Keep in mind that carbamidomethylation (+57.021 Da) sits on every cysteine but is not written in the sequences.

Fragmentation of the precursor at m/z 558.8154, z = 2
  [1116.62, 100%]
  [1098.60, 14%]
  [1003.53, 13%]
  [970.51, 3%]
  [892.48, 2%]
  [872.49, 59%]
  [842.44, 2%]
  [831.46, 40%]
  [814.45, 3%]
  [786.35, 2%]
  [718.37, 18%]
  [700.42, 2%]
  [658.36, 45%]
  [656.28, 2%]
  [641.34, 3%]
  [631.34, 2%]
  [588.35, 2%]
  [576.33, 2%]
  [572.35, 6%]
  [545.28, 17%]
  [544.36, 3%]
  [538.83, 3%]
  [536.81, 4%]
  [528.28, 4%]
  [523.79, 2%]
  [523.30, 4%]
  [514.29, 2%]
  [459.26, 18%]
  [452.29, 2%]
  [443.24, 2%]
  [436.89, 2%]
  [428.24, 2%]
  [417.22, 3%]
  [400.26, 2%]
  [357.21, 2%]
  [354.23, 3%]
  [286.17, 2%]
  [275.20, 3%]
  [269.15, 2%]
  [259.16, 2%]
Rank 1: AK[hydroxyisobutyryl]LSELNQK
Estimated probability: 0.90
Molecular formula: C48H85N13O17
Precursor error: -2.1 ppm
Matched intensity: 43%
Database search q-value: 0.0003
Source protein: Spectrin alpha chain, non-erythrocytic 1 (Sptan1, P16546)
Residues the ladder does not order: E5-Q8
Fragment assignments: 631.34 y5 | 718.37 y6 | 831.46 y7 | 523.30 y8^2 | 286.17 b2 | 970.51 b8 | 514.29 y8-18^2 | 269.15 b2-17 | 1116.62 p

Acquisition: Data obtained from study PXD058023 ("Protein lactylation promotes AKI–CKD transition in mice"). The sample originates from Mus musculus. Recorded for this sample: material: kidney. The protein sample was treated with trypsin for digestion. Data were collected on timsTOF Pro. Where isotope peaks gave a fragment's charge, it was converted to its singly charged m/z.